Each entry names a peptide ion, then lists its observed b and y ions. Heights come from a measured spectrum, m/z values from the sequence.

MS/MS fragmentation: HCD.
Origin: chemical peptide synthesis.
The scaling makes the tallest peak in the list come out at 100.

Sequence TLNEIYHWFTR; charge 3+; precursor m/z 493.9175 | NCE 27
> 175.119:2 (y1)
> 215.139:16 (b2)
> 276.167:2 (y2)
> 329.182:2 (b3)
> 373.690:6 (y5++)
> 423.235:6 (y3)
> 455.222:9 (y6++)
> 458.225:1 (b4)
> 511.764:12 (y7++)
> 571.309:1 (b5)
> 576.285:12 (y8++)
> 609.314:15 (y4)
> 633.307:100 (y9++)
> 689.849:13 (y10++)
> 746.373:14 (y5)
> 909.437:19 (y6)
> 1022.521:6 (y7)
> 1151.563:1 (y8)

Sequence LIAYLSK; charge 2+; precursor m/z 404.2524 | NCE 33
> 147.113:19 (y1)
> 227.175:20 (b2)
> 234.145:57 (y2)
> 298.213:2 (b3)
> 347.229:33 (y3)
> 461.276:2 (b4)
> 510.292:17 (y4)
> 581.329:100 (y5)
> 694.413:23 (y6)

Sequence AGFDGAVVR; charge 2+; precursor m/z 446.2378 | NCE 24
> 129.066:11 (b2)
> 175.119:8 (y1)
> 274.187:10 (y2)
> 276.134:12 (b3)
> 308.674:1 (y6++)
> 373.256:20 (y3)
> 382.208:27 (y7++)
> 391.161:14 (b4)
> 410.719:3 (y8++)
> 444.293:12 (y4)
> 448.183:2 (b5)
> 501.314:80 (y5)
> 519.220:2 (b6)
> 616.341:100 (y6)
> 618.288:1 (b7)
> 717.357:1 (b8)
> 763.410:16 (y7)
> 820.431:16 (y8)

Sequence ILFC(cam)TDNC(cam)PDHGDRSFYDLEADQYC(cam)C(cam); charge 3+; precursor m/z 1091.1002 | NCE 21
> 179.048:53 (y1)
> 227.175:40 (b2)
> 339.079:100 (y2)
> 374.244:8 (b3)
> 502.142:30 (y3)
> 534.274:6 (b4)
> 630.201:9 (y4)
> 745.228:12 (y5)
> 750.349:6 (b6)
> 816.265:17 (y6)
> 945.308:8 (y7)
> 968.409:9 (b16++)
> 1049.941:19 (b17++)
> 1107.454:17 (b18++)
> 1124.439:6 (y18++)
> 1204.454:6 (y19++)
> 1228.518:40 (b20++)
> 1261.476:12 (y20++)
> 1264.036:26 (b21++)
> 1318.989:9 (y21++)
> 1321.550:24 (b22++)
> 1369.513:17 (y22++)
> 1385.579:51 (b23++)
> 1449.528:28 (y23++)
> 1467.111:95 (b24++)
> 1523.063:58 (y24++)
> 1547.126:28 (b25++)
> 1579.605:6 (y25++)

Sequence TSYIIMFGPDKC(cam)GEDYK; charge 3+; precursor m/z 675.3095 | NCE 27
> 147.113:6 (y1)
> 189.087:35 (b2)
> 310.176:35 (y2)
> 352.150:21 (b3)
> 425.203:3 (y3)
> 465.234:11 (b4)
> 556.240:4 (y9++)
> 578.318:2 (b5)
> 584.751:15 (y10++)
> 611.267:3 (y5)
> 658.285:26 (y11++)
> 709.359:1 (b6)
> 723.805:47 (y12++)
> 771.298:4 (y6)
> 780.347:100 (y13++)
> 836.889:62 (y14++)
> 899.393:4 (y7)
> 913.449:1 (b8)
> 918.421:83 (y15++)
> 961.937:19 (y16++)
> 1014.420:1 (y8)
> 1111.472:6 (y9)
> 1168.494:11 (y10)
> 1315.562:6 (y11)
> 1446.603:2 (y12)
> 1559.687:1 (y13)

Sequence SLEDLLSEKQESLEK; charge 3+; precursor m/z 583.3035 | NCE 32
> 147.113:14 (y1)
> 201.123:42 (b2)
> 276.155:10 (y2)
> 330.166:5 (b3)
> 389.239:3 (y3)
> 431.237:3 (y7++)
> 445.193:3 (b4)
> 476.271:10 (y4)
> 495.759:2 (y8++)
> 539.275:19 (y9++)
> 558.277:3 (b5)
> 595.817:23 (y10++)
> 605.314:6 (y5)
> 652.359:24 (y11++)
> 680.336:1 (b12++)
> 709.872:34 (y12++)
> 733.373:10 (y6)
> 774.394:100 (y13++)
> 830.936:4 (y14++)
> 861.468:10 (y7)
> 990.510:7 (y8)
> 1077.542:30 (y9)
> 1143.589:1 (b10)
> 1190.626:8 (y10)
> 1272.632:2 (b11)
> 1303.710:1 (y11)
> 1418.737:1 (y12)

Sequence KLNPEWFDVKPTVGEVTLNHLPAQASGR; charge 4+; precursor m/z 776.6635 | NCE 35
> 175.119:4 (y1)
> 232.140:1 (y2)
> 242.186:3 (b2)
> 319.172:2 (y3)
> 343.683:4 (y7++)
> 356.229:9 (b3)
> 390.210:4 (y4)
> 400.225:1 (y8++)
> 453.282:1 (b4)
> 468.754:2 (y9++)
> 515.753:1 (b8++)
> 518.268:3 (y5)
> 525.776:2 (y10++)
> 582.318:5 (y11++)
> 582.325:5 (b5)
> 589.305:4 (y6)
> 616.331:2 (y18+++)
> 632.841:1 (y12++)
> 647.675:1 (b17+++)
> 659.029:1 (y19+++)
> 677.861:1 (b11++)
> 682.376:2 (y13++)
> 685.370:1 (b18+++)
> 686.358:100 (y7)
> 723.384:1 (b19+++)
> 768.404:5 (b6)
> 769.071:2 (b20+++)
> 775.408:5 (y15++)
> 777.919:1 (b13++)
> 779.417:1 (y22+++)
> 799.442:14 (y8)
> 806.430:1 (b14++)
> 824.942:4 (y16++)
> 841.443:1 (y23+++)
> 870.951:2 (b15++)
> 875.466:3 (y17++)
> 884.457:1 (y24+++)
> 915.472:6 (b7)
> 916.808:1 (y25+++)
> 920.486:1 (b16++)
> 923.992:10 (y18++)
> 936.501:6 (y9)
> 971.009:2 (b17++)
> 988.040:1 (y19++)
> 1027.552:1 (b18++)
> 1030.499:9 (b8)
> 1050.544:6 (y10)
> 1084.573:3 (b19++)
> 1129.568:7 (b9)
> 1163.628:2 (y11)
> 1257.663:3 (b10)
> 1264.676:4 (y12)
> 1363.744:1 (y13)
> 1549.808:1 (y15)

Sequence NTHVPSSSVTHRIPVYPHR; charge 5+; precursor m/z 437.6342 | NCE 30
> 175.119:29 (y1)
> 205.119:18 (y3++)
> 216.098:2 (b2)
> 286.651:6 (y4++)
> 312.178:14 (y2)
> 318.659:2 (b6++)
> 353.157:26 (b3)
> 384.711:13 (y6++)
> 392.225:9 (y9+++)
> 409.231:100 (y3)
> 425.907:17 (y10+++)
> 452.225:22 (b4)
> 458.930:7 (y11+++)
> 472.916:3 (b13+++)
> 487.941:6 (y12+++)
> 516.951:10 (y13+++)
> 519.304:13 (y8++)
> 538.290:2 (b15+++)
> 545.962:2 (y14+++)
> 572.294:33 (y4)
> 578.313:10 (y15+++)
> 587.833:32 (y9++)
> 638.357:79 (y10++)
> 671.362:8 (y5)
> 687.891:15 (y11++)
> 731.407:11 (y12++)
> 768.415:27 (y6)
> 774.923:10 (y13++)
> 818.439:20 (y14++)
> 881.499:2 (y7)

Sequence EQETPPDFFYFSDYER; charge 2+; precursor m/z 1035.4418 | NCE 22
> 175.119:1 (y1)
> 258.108:6 (b2)
> 304.162:1 (y2)
> 387.151:7 (b3)
> 467.225:2 (y3)
> 488.199:18 (b4)
> 582.252:2 (y4)
> 585.251:1 (b5)
> 669.284:6 (y5)
> 743.320:1 (y11++)
> 791.846:100 (y12++)
> 797.331:1 (b7)
> 816.352:8 (y6)
> 842.370:8 (y13++)
> 906.891:2 (y14++)
> 944.400:3 (b8)
> 970.921:1 (y15++)
> 979.416:9 (y7)
> 1091.468:3 (b9)
> 1126.484:7 (y8)
> 1254.531:2 (b10)
> 1273.552:4 (y9)
> 1388.579:1 (y10)
> 1401.600:1 (b11)
> 1485.632:4 (y11)
> 1582.685:23 (y12)
> 1683.733:2 (y13)
> 1812.775:1 (y14)

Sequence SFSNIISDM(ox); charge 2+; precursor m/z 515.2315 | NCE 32
> 166.053:100 (y1)
> 235.108:23 (b2)
> 281.080:47 (y2)
> 322.140:5 (b3)
> 368.112:52 (y3)
> 436.183:14 (b4)
> 481.196:22 (y4)
> 549.267:25 (b5)
> 662.351:4 (b6)

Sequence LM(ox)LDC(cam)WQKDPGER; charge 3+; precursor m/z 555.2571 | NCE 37
> 175.119:8 (y1)
> 229.622:1 (y4++)
> 261.127:8 (b2)
> 287.135:1 (y5++)
> 304.162:1 (y2)
> 361.183:2 (y3)
> 374.211:1 (b3)
> 415.212:1 (y7++)
> 458.236:100 (y4)
> 489.238:1 (b4)
> 508.251:1 (y8++)
> 573.263:5 (y5)
> 588.267:4 (y9++)
> 645.780:3 (y10++)
> 701.358:6 (y6)
> 702.322:4 (y11++)
> 775.840:1 (y12++)
> 829.416:5 (y7)
> 1015.496:3 (y8)
> 1175.526:1 (y9)
> 1290.553:1 (y10)

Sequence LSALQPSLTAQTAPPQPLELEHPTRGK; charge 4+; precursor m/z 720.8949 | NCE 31
> 147.113:2 (y1)
> 201.123:7 (b2)
> 272.160:7 (b3)
> 348.201:1 (y6++)
> 385.245:6 (b4)
> 426.238:1 (y11+++)
> 469.264:1 (y8++)
> 501.276:2 (y13+++)
> 513.303:15 (b5)
> 533.626:25 (y14+++)
> 558.336:6 (y5)
> 638.854:8 (y11++)
> 695.395:5 (y6)
> 697.388:2 (b7)
> 702.883:2 (y12++)
> 751.410:13 (y13++)
> 790.092:2 (y22+++)
> 799.936:100 (y14++)
> 824.437:1 (y7)
> 835.455:8 (y15++)
> 937.521:2 (y8)
> 950.008:3 (y17++)
> 982.557:2 (b10)
> 1276.701:8 (y11)
> 1501.812:1 (y13)
> 1598.865:1 (y14)